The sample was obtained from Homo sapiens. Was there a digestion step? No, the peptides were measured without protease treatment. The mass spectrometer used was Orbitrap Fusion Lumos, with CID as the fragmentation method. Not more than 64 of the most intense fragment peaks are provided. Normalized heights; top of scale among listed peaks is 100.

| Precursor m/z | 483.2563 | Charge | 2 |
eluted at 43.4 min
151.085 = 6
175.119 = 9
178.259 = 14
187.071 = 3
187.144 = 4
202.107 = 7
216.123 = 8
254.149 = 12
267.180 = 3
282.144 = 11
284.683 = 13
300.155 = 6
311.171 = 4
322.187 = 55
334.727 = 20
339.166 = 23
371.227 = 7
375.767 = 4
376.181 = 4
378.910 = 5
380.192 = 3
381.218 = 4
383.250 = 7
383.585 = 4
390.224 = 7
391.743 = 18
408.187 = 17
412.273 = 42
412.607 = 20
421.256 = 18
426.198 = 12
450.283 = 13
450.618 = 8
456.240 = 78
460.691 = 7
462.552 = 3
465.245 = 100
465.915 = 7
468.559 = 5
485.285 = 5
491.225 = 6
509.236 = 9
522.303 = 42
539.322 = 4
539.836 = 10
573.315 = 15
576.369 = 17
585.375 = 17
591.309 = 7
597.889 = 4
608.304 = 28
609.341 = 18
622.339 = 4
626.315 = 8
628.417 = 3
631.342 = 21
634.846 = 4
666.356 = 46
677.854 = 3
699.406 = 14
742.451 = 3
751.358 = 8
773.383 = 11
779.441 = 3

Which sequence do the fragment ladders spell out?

Precursor (2+) at m/z 483.2563: neutral mass 964.498 Da.

y ions read from the C-terminal end; the starting point is water plus a proton (19.018):
y1 175.119: +156.101 = R
y2 322.187: +147.068 = F
y3 421.256: +99.069 = V
y4 522.303: +101.047 = T
y5 609.341: +87.038 = S
y6 666.356: +57.015 = G
y7 779.441: +113.085 = L/I
Difference between MH+ and the last y ion: 186.06 = a mass that would fit W, or A + D, or E + G

b ladder (N-terminus first), start = proton (1.007):
b 187.071: +186.064 = a mass that would fit W, or A + D, or E + G
b 300.155: +113.084 = L/I

Combined: <186.064>LGSTVFR. These steps give only the mass of each gap. Each L may be isoleucine.

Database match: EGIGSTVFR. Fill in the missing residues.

186.064 Da is EG, whose residues add up to 186.064.
Total: 964.498 Da calculated, 964.498 Da from the precursor.

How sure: confident, 99%
Peak assignments:
175.119  y_1
322.187  y_2
421.256  y_3
522.303  y_4
609.341  y_5
666.356  y_6
779.441  y_7
390.224  y_7²⁺
187.071  b_2
300.155  b_3
381.218  y_7-H2O²⁺
282.144  b_3-H2O
339.166  b_4-H2O
426.198  b_5-H2O
626.315  b_7-H2O
773.383  b_8-H2O